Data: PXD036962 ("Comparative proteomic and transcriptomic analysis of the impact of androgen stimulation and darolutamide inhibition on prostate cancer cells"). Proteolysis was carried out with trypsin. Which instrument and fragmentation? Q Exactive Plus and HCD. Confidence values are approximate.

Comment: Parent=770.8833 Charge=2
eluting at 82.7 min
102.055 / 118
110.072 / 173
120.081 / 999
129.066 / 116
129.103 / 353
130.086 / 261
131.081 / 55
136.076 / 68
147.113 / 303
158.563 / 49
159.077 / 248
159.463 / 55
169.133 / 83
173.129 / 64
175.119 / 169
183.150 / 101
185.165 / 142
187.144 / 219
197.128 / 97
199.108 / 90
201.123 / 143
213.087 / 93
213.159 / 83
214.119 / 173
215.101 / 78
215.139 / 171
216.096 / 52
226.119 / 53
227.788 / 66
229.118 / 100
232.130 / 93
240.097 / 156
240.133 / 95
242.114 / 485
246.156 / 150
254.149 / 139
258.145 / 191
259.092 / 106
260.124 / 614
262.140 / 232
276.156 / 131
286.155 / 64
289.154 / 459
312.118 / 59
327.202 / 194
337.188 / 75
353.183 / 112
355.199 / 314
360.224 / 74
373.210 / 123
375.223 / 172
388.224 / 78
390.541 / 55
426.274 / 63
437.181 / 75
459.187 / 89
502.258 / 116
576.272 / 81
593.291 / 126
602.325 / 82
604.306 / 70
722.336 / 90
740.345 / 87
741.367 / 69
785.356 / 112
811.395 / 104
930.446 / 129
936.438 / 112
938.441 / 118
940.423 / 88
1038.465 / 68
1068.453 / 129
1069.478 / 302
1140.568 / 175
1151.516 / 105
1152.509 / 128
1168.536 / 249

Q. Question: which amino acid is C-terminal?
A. K (lysine).

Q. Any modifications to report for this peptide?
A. Yes, the following: dioxidation on W10.

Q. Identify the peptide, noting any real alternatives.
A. {"TGTLVEEAFW(diox)IDK": "high"}

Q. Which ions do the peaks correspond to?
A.
mz,ion
102.055,Imm-E
120.081,Imm-F
129.103,y1-18
130.086,y1-17
131.081,a2
147.113,y1
159.077,b2
185.165,int. LV-28
187.144,int. TL-28
197.128,int. TL-18
201.123,int. VE-28
213.159,int. LV
215.139,int. TL
229.118,int. VE
232.130,a3
242.114,b3-18
259.092,int. EE
260.124,b3
262.140,y2
355.199,b4-18
373.210,b4
375.223,y3
437.181,int. AFW(diox)
576.272,y4-17
593.291,y4
811.395,y6
930.446,b9-18
940.423,y7
1069.478,y8
1151.516,y9-17
1152.509,y9-17 13C
1168.536,y9

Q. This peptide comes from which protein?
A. Apoptotic chromatin condensation inducer in the nucleus (ACIN1, Q9UKV3), residues 1035 to 1047.

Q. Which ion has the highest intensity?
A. The signal at m/z 120.081 is annotated Imm-F: the immonium ion of phenylalanine.